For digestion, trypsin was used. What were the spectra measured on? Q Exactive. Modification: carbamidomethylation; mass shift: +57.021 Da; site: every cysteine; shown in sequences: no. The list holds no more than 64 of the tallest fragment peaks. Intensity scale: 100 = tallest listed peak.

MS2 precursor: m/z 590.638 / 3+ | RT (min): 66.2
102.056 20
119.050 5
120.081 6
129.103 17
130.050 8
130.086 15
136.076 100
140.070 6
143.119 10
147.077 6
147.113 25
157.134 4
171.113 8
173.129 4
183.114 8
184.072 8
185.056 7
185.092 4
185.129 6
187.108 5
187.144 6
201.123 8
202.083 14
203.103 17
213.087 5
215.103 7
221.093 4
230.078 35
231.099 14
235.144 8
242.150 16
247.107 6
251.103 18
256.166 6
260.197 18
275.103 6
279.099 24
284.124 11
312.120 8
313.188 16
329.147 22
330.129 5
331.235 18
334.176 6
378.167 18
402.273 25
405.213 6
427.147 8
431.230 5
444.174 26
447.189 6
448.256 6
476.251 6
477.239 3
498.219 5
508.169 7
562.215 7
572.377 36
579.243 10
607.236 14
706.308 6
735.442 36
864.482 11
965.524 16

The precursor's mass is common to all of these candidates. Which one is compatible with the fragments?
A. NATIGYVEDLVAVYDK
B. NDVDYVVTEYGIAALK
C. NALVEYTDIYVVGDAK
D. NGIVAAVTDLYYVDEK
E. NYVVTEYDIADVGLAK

NDVDYVVTEYGIAALK, listed as B.

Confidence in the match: 0.99
Assignments: imm. E at 102.06; y1-H2O at 129.10; y1-NH3 at 130.09; imm. Y at 136.08; int(GI-CO) at 143.12; y1 at 147.11; int(IA-CO) at 157.13; int(GI) at 171.11; int(VT-CO) at 173.13; int(VT-H2O) at 183.11; int(IA) at 185.13; int(DV-CO) at 187.11; int(VT) at 201.12; a2 at 202.08; int(TE-CO) at 203.10; int(TE-H2O) at 213.09; int(DV) at 215.10; int(YG) at 221.09; b2 at 230.08; int(TE) at 231.10; int(GIA) at 242.15; int(DY-CO) at 251.10; int(IAA) at 256.17; y2 at 260.20; int(DY) at 279.10; b3-NH3 at 312.12; int(GIAA) at 313.19; b3 at 329.15; int(DVD) at 330.13; y3 at 331.24; int(YGI) at 334.18; int(VDY) at 378.17; y4 at 402.27; int(YGIA) at 405.21; b4-NH3 at 427.15; b4 at 444.17; int(VDYV) at 477.24; y6 at 572.38; a5 at 579.24; b5 at 607.24; b6 at 706.31; y7 at 735.44; y8 at 864.48; y9 at 965.52